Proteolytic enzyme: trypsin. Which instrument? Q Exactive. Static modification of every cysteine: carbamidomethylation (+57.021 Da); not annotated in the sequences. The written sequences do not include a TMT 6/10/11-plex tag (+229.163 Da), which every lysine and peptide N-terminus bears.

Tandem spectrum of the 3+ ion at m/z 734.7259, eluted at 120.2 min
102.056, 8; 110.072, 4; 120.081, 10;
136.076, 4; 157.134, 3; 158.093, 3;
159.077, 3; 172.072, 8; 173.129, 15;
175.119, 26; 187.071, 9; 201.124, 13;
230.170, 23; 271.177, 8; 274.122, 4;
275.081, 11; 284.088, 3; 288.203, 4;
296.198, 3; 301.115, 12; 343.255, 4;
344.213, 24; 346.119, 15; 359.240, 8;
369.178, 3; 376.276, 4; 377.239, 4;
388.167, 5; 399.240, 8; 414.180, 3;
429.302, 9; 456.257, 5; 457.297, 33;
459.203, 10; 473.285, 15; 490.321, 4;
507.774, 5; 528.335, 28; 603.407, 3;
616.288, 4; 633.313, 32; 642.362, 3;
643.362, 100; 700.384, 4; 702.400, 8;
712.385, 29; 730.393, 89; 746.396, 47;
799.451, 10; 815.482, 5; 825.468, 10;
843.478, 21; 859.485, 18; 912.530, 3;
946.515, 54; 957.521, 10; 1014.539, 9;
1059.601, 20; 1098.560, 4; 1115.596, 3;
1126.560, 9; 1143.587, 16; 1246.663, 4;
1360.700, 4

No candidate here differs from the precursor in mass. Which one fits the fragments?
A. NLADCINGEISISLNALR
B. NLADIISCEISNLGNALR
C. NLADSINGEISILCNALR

Answer: C
Compare the matched b and y ions: 8 for A, 8 for B and 18 for C.

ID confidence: 0.99
Peaks accounted for: imm(E) at 102.056, y1-NH3 at 158.093, int AD-CO at 159.077, int NG at 172.072, int SI-CO at 173.129, y1 at 175.119, int AD at 187.071, int SI at 201.124, intact tag at 230.170, y2-NH3 at 271.177, int LC at 274.122, int CN at 275.081, y2 at 288.203, int NGE at 301.115, b1 at 344.213, int CNA at 346.119, y3 at 359.240, int LCN at 388.167, a2 at 429.302, y4-NH3 at 456.257, b2 at 457.297, int LCNA at 459.203, y4 at 473.285, b3 at 528.335, y5-NH3 at 616.288, y5 at 633.313, b4 at 643.362, a5 at 702.400, b5-H2O at 712.385, b5 at 730.393, y6 at 746.396, a6 at 815.482, b6-H2O at 825.468, b6 at 843.478, y7 at 859.485, y8 at 946.515, b7 at 957.521, b8 at 1014.539, y9 at 1059.601, a9 at 1115.596, b9-NH3 at 1126.560, b9 at 1143.587